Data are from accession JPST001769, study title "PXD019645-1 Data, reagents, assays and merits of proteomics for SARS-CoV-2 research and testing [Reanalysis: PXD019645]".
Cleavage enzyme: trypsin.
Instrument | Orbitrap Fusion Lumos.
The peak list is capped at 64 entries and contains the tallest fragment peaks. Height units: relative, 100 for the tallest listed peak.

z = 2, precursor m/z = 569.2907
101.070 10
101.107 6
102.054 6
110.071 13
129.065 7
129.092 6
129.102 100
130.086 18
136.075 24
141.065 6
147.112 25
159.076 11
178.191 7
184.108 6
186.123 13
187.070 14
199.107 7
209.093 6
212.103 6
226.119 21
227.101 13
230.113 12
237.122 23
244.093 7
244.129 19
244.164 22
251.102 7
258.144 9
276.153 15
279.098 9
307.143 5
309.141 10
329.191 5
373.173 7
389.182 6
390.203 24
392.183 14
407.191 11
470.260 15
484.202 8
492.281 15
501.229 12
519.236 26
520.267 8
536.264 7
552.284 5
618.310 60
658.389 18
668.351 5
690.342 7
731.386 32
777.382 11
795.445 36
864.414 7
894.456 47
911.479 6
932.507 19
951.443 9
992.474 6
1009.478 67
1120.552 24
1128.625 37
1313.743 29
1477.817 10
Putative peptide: KDYIVENEK - very strong, 99%
Mass error: -4.0 ppm | Matched intensity: 58% | Bonds covered: 8 of 8 | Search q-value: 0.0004 | Measured neutral mass: 1136.567 Da | Order not shown by the fragments: none
Matched peaks:
m/z 101.107: a1
m/z 102.054: immonium E
m/z 129.102: y1-18
m/z 130.086: y1-17
m/z 136.075: immonium Y
m/z 147.112: y1
m/z 226.119: b2-18
m/z 227.101: b2-17
m/z 244.093: internal EN
m/z 244.129: b2
m/z 251.102: internal DY-28
m/z 258.144: y2-18
m/z 276.153: y2
m/z 279.098: internal DY
m/z 373.173: y3-17
m/z 389.182: b3-18
m/z 390.203: y3
m/z 392.183: internal DYI
m/z 407.191: b3
m/z 492.281: a4
m/z 501.229: y4-18
m/z 519.236: y4
m/z 520.267: b4
m/z 618.310: y5
m/z 731.386: y6
m/z 894.456: y7
m/z 992.474: y8-17
m/z 1009.478: y8